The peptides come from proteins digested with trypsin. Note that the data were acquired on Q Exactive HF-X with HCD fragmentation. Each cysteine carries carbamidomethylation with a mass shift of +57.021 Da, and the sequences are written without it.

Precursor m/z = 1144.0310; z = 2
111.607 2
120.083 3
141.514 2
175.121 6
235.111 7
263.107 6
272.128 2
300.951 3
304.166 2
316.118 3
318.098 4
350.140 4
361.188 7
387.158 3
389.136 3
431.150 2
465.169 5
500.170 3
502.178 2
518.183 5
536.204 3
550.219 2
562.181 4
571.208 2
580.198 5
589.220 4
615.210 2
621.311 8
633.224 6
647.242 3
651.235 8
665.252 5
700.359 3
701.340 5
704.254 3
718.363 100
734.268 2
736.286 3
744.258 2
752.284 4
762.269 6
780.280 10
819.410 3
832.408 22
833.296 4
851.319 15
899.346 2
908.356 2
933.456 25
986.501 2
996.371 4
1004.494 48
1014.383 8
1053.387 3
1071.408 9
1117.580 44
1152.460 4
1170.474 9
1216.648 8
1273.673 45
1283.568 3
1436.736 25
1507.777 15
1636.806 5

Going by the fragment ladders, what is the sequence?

The precursor, m/z 1144.0310 with charge state 2+, has neutral mass 2286.047 Da.

With water plus a proton (19.018) as the starting point, the y ladder from the C-terminus reads:
y1 175.121: +156.103 = R
y2 304.166: +129.045 = E
y3 361.188: +57.022 = G
y5 621.311: +260.123 = a gap that fits L/I + M(+15.99), or P + Y (order open)
y6 718.363: +97.052 = P
y7 832.408: +114.045 = N
y8 933.456: +101.048 = T
y9 1004.494: +71.038 = A
y10 1117.580: +113.086 = L/I
y11 1216.648: +99.068 = V
y12 1273.673: +57.025 = G
y13 1436.736: +163.063 = Y
y14 1507.777: +71.041 = A
From: last y ion; to: whole peptide (MH+); difference: 779.28 = a gap (residues unknown)

The b series is read from the N-terminus and starts from a proton (1.007):
b2 263.107: +262.100 = a gap that fits D + F, or M + M (order open)
b3 350.140: +87.033 = S
b4 465.169: +115.029 = D
b5 580.198: +115.029 = D
b6 651.235: +71.037 = A
b7 780.280: +129.045 = E
b8 851.319: +71.039 = A
b9 1014.383: +163.064 = Y
b10 1071.408: +57.025 = G
b11 1170.474: +99.066 = V
b12 1283.568: +113.094 = L/I

What the steps support is <262.100>SDDAEAYGVLATNP<260.123>GER; they leave the rest open. I and L are not distinguished.

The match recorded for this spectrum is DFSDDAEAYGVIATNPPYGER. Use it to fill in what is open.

262.100: DF, 262.095 by calculation
260.123: PY, 260.116 by calculation
Its calculated mass is 2286.008 Da, and the precursor gives 2286.047.

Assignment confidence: confident
What each peak is: 175.12 = y1, 304.17 = y2, 361.19 = y3, 621.31 = y5, 718.36 = y6, 832.41 = y7, 933.46 = y8, 1004.49 = y9, 1117.58 = y10, 1216.65 = y11, 1273.67 = y12, 1436.74 = y13, 1507.78 = y14, 263.11 = b2, 350.14 = b3, 465.17 = b4, 580.20 = b5, 651.24 = b6, 780.28 = b7, 851.32 = b8, 1014.38 = b9, 1071.41 = b10, 1170.47 = b11, 1283.57 = b12, 700.36 = y6-H2O, 701.34 = y6-NH3, 562.18 = b5-H2O, 633.22 = b6-H2O, 762.27 = b7-H2O, 996.37 = b9-H2O, 1053.39 = b10-H2O, 1152.46 = b11-H2O, 235.11 = a2, 752.28 = a7, 272.13 = int AEA, 316.12 = int DAE, 318.10 = int SDD, 387.16 = int DAEA, 389.14 = int SDDA, 431.15 = int DDAE, 120.08 = Imm-F